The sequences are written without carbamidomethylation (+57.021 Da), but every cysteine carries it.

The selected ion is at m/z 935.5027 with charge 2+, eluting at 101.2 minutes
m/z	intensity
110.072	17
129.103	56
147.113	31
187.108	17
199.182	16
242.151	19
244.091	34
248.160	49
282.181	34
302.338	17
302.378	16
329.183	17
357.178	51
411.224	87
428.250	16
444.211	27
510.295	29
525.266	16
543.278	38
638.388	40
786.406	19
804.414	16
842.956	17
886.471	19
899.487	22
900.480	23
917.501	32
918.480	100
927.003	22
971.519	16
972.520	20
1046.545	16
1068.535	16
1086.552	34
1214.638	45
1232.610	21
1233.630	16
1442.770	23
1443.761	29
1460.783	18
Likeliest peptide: VSLQDIKDFADKVYTK 0.99
Modified residues: none; Formula: C85H136N20O27; Bond coverage: 12 of 15
Fragment ions: 411.224: y3, 129.103: y1-H2O, 357.178: int(LQD), 248.160: y2, 1214.638: y10, 638.388: y5, 543.278: b5, 282.181: b3-H2O, 1086.552: y9, 244.091: int(QD), 147.113: y1, 510.295: y4, 444.211: int(SLQD), 1442.770: y12, 927.003: precursor-NH3^2, 899.487: b8, 1232.610: b11, 242.151: int(LQ), 187.108: b2, 329.183: int(SLQ), 1046.545: b9, 971.519: y8, 428.250: b4, 525.266: b5-H2O, 1068.535: y9-H2O

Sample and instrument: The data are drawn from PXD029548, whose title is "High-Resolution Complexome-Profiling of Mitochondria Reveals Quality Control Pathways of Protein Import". Organism(s): Saccharomyces cerevisiae. Recorded for this sample: material: isolated mitochondria; extract: digitonin-solubilised protein complexes, blue native gel slice; fraction: gel slice 113. The digestion used trypsin. Instrument for these spectra: Orbitrap Exploris 480.